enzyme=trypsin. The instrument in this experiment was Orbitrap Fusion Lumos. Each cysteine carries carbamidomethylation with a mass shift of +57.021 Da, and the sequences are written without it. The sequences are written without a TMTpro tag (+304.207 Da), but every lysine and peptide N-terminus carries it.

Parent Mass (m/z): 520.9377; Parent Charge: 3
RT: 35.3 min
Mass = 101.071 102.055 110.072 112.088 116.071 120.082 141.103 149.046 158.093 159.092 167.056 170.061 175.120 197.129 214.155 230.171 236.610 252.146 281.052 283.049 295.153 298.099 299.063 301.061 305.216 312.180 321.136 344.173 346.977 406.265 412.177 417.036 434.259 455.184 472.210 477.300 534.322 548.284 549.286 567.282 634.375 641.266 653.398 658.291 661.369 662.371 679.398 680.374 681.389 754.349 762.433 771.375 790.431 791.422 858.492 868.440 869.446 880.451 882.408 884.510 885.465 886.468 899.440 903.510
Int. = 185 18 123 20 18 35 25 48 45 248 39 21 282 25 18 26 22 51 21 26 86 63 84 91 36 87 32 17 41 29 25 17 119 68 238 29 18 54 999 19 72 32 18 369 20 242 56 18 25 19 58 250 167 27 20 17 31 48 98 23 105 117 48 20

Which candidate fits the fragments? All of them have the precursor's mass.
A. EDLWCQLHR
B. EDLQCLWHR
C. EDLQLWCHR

C
Count the b and y ions that match: 6 for A, 8 for B and 12 for C.

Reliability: 0.99
Assignments: Q immonium 101.071; E immonium 102.055; H immonium 110.072; R-17 immonium 112.088; y_1-17 158.093; W immonium 159.092; y_1 175.120; y_3^2 236.610; y_2-17 295.153; int CH 298.099; intact tag 305.216; y_2 312.180; y_4-17^2 321.136; a_1 406.265; b_1 434.259; y_3-17 455.184; y_3 472.210; b_2 549.286; a_3 634.375; y_4-17 641.266; y_4 658.291; b_3 662.371; y_5-17 754.349; a_4 762.433; y_5 771.375; b_4 790.431; y_6-17 882.408; y_6 899.440; b_5 903.510